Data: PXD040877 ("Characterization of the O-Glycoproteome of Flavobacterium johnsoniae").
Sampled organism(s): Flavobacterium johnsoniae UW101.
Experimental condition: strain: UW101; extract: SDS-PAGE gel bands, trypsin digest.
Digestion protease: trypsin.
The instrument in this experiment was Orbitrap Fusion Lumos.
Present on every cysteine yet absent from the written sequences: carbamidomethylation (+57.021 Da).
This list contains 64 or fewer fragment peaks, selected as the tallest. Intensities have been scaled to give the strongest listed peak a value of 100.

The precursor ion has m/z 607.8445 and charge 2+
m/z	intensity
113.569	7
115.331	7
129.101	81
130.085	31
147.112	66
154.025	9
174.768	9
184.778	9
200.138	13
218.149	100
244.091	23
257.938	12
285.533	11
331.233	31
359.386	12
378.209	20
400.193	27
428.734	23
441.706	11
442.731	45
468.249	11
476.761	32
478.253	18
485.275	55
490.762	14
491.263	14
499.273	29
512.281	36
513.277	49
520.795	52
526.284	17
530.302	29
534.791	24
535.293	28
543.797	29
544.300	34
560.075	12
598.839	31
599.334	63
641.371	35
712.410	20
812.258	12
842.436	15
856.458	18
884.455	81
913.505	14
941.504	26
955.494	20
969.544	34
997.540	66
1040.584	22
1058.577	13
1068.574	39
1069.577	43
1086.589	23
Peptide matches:
1. RNELKNEIAK 0.99
PTMs: none; Error: -2.8 ppm; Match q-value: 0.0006; Source protein: ATPase associated with various cellular activities, AAA_3 (Fjoh_1950, A5FII6); Measured neutral mass: 1213.674 Da; Residues whose order the peaks leave open: N2-E3
Peak annotations:
m/z 218.15: y2
m/z 884.46: b7
m/z 129.10: y1-18
m/z 997.54: b8
m/z 147.11: y1
m/z 599.33: precursor-17^2
m/z 513.28: b4
m/z 442.73: b7^2
m/z 1069.58: b9+i
m/z 1068.57: b9
m/z 641.37: b5
m/z 969.54: a8
m/z 598.84: precursor-18^2
m/z 331.23: y3
m/z 130.09: y1-17
m/z 499.27: b8^2
m/z 535.29: b9^2+i
m/z 400.19: b3
m/z 534.79: b9^2
m/z 244.09: internal NE
m/z 1040.58: a9
m/z 378.21: b6^2
m/z 856.46: a7
m/z 491.26: b8-17^2+i
m/z 490.76: b8-17^2
m/z 200.14: y2-18
m/z 1058.58: y9